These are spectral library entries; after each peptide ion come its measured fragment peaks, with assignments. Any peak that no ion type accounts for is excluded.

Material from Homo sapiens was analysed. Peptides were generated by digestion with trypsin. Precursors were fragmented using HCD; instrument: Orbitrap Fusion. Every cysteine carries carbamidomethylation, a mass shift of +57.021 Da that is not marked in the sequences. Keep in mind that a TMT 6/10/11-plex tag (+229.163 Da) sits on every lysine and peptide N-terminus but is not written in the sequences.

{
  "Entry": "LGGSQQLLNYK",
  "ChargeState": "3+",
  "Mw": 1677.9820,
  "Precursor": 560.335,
  "mzs": [101.071, 136.076, 230.170, 343.254, 376.275, 457.298, 526.319, 539.339, 544.329, 636.356, 644.394, 653.382, 672.388, 749.440, 766.467, 772.452, 800.447, 879.554, 885.538, 913.531],
  "intensities": [11, 12, 20, 6, 61, 18, 12, 47, 33, 19, 7, 100, 45, 14, 46, 12, 93, 9, 5, 29],
  "label": ["imm. Q", "imm. Y", "whole tag", "b1", "y1", "b3", "b4-H2O", "y2", "b4", "y3-NH3", "a5", "y3", "b5", "y4-NH3", "y4", "a6", "b6", "y5", "a7", "b7"]
}
How sure: almost certain, 99%

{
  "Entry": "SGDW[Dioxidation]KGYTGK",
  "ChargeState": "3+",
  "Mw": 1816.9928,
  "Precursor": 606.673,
  "mzs": [230.170, 376.276, 489.250, 556.349, 600.668, 642.835, 665.382, 707.315, 754.431],
  "intensities": [100, 26, 75, 33, 38, 23, 91, 27, 36],
  "label": ["whole tag", "y1", "b3", "y6^2+", "prec-H2O^3+", "b7^2+", "y7^2+", "b4", "y5"]
}
How sure: highly likely, 90%

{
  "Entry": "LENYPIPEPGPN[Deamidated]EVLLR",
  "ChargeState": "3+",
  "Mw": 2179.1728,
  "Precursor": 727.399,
  "mzs": [136.076, 155.081, 175.119, 199.108, 227.103, 230.170, 342.129, 343.254, 367.161, 421.242, 449.754, 472.295, 498.280, 500.354, 586.340, 629.398, 721.409, 744.424, 749.403, 841.478, 846.456, 898.500, 959.539, 995.552, 1106.586, 1124.592, 1157.637, 1185.632, 1221.648],
  "intensities": [23, 7, 6, 17, 15, 7, 3, 4, 6, 22, 6, 5, 40, 8, 44, 33, 22, 19, 100, 14, 20, 19, 49, 64, 3, 3, 4, 9, 49],
  "label": ["imm. Y", "PG internal", "y1", "PE-CO internal", "PE internal", "whole tag", "PN[Deamidated]E internal", "b1", "PGPN[Deamidated] internal", "y7^2+", "y8^2+", "b2", "y9^2+", "y4", "b3", "y5", "a4", "y6", "b4", "y7", "b5", "y8", "b6", "y9", "y10-H2O", "y10", "a8", "b8", "y11"]
}
How sure: almost certain, 99%